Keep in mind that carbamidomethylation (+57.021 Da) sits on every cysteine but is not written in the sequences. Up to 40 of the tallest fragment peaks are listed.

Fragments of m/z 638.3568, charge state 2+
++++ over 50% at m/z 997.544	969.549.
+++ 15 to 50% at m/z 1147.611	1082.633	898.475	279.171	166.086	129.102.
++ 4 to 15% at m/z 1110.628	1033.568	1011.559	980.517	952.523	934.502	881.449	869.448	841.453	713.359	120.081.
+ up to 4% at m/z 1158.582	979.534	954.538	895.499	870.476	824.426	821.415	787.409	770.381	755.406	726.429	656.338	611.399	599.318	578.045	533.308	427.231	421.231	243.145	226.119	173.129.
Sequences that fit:
1) KNVLRDDGVLF (confidence 99%)
Chemical formula: C57H94N16O17; Error: +0.6 ppm; Intensity explained: 82%; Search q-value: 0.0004; From protein: Innexin-16 (inx-16, O61787); Protein's organism: Caenorhabditis elegans; Observed mass: 1274.699 Da
Ions assigned: 120.08 = imm(F) | 166.09 = y1 | 226.12 = b2-NH3 | 243.15 = b2 | 279.17 = y2 | 421.23 = b7++ | 611.40 = b5 | 726.43 = b6 | 821.42 = y7 | 824.43 = b7-NH3 | 841.45 = b7 | 870.48 = a8 | 881.45 = b8-NH3 | 898.48 = b8 | 934.50 = y8 | 969.55 = a9 | 979.53 = b9-H2O | 980.52 = b9-NH3 | 997.54 = b9 | 1033.57 = y9 | 1082.63 = a10 | 1110.63 = b10 | 1147.61 = y10

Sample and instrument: Sample from Caenorhabditis elegans. Experimental condition: strain: syp-4::ha(ie29); gfp::cosa-1(meIs8); genotype: HA-tagged SYP-4, GFP-tagged COSA-1; material: meiotic nuclei from germline; time: young adult (48 hours after L1); medium: peptone-enriched nematode growth medium with E. coli OP50; treatment: bait: anti-HA antibody (SYP-4::HA); extract: anti-HA immunoprecipitation, in-gel digestion. The proteins underwent chymotrypsin digestion.